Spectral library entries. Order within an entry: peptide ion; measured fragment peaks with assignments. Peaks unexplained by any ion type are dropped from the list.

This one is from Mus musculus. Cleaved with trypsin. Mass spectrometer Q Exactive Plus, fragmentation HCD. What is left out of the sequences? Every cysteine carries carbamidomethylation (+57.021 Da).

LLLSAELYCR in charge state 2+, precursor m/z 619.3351
-----
[86.097,100] immonium L/I
[199.180,76] a2+
[898.406,62] y7+
[1011.491,58] y8+
[227.175,57] b2+
[201.123,40] LS internal
[811.376,20] y6+
[611.296,19] y4+
[740.336,19] y5+
[136.076,15] immonium Y
[498.212,12] y3+
[175.119,11] y1+
[133.043,10] immonium C(cam)
[1124.575,6] y9+
[173.128,6] LS-CO internal
[335.149,6] y2+
[183.113,5] LS-H2O internal
[318.124,2] y2-NH3+
[340.260,2] b3+
[401.203,2] LSAE internal
[288.119,2] SAE internal
-----
P(correct): 0.99

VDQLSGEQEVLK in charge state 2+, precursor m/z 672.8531
-----
[889.461,100] y8+
[101.071,63] immonium Q
[343.161,60] b3+
[129.102,58] y1-H2O+
[147.113,48] y1+
[802.432,43] y7+
[215.103,28] b2+
[260.198,21] y2+
[102.055,21] immonium E
[130.086,16] y1-NH3+
[187.108,16] a2+
[839.384,14] b8-H2O+
[359.263,12] y3+
[357.175,11] DQL internal
[488.307,10] y4+
[556.802,6] y10-H2O++
[1245.627,5] y11+
[456.248,5] b4+
-----
P(correct): 0.99